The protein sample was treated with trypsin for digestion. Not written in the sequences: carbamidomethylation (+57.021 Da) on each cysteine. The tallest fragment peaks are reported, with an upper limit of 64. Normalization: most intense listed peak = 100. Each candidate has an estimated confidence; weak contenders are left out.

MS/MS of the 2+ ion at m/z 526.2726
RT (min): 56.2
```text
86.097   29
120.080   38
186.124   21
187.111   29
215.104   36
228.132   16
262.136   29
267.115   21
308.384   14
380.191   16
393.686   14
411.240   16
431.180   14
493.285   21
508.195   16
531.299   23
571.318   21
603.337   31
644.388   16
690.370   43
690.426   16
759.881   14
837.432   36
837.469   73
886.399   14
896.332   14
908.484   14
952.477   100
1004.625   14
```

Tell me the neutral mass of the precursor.
First m/z − 1.00728, then × 2: 1050.531 Da.

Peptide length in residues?
Peptide length = 9 residues.

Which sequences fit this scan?
VDFSDLLDK [99%]

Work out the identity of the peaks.
262.14 [y2], 603.34 [y5], 690.37 [y6], 837.43 [y7], 952.48 [y8], 215.10 [b2], 187.11 [a2], 86.10 [Imm-L/I], 120.08 [Imm-F]